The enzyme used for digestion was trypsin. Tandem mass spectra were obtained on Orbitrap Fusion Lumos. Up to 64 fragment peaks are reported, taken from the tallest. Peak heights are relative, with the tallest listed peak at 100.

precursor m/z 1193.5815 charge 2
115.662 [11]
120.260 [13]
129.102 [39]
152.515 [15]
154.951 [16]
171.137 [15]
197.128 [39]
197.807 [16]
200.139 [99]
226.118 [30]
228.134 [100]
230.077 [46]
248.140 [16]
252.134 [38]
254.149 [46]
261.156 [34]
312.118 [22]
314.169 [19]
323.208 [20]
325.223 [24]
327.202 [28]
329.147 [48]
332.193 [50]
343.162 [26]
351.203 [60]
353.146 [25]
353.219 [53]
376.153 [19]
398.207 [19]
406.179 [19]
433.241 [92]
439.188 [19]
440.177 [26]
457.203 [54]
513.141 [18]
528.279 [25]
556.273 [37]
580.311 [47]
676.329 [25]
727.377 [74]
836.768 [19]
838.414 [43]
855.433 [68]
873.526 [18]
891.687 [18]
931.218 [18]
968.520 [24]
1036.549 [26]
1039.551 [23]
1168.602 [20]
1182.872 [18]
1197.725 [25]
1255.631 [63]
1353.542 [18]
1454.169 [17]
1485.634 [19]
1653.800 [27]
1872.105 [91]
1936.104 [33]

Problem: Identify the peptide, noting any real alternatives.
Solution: NINDVLDM[Oxidation]TVSEAIQFFTANK 99%

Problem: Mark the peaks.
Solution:
- 261.156: y2
- 332.193: y3
- 433.241: y4
- 580.311: y5
- 727.377: y6
- 855.433: y7
- 968.520: y8
- 1039.551: y9
- 1168.602: y10
- 1255.631: y11
- 228.134: b2
- 457.203: b4
- 556.273: b5
- 129.102: y1-18
- 838.414: y7-17
- 440.177: b4-17
- 200.139: a2
- 528.279: a5
- 230.077: internal-ND
- 314.169: internal-EAI
- 329.147: internal-NDV
- 343.162: internal-IND
- 376.153: internal-LDM[Oxidation]

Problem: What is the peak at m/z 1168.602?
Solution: What appears at m/z 1168.602 is y10, namely the last 10 residues (EAIQFFTANK), charge 1+.

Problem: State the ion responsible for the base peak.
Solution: At m/z 228.134: b2, corresponding to the first 2 residues (NI), charge 1+.

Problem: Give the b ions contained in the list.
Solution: b2, b4 and b5.

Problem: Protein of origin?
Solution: UvrABC system protein A (uvrA, A0A0S3UI29), residues 790 to 810; the same sequence is also encoded elsewhere (other genes: 1).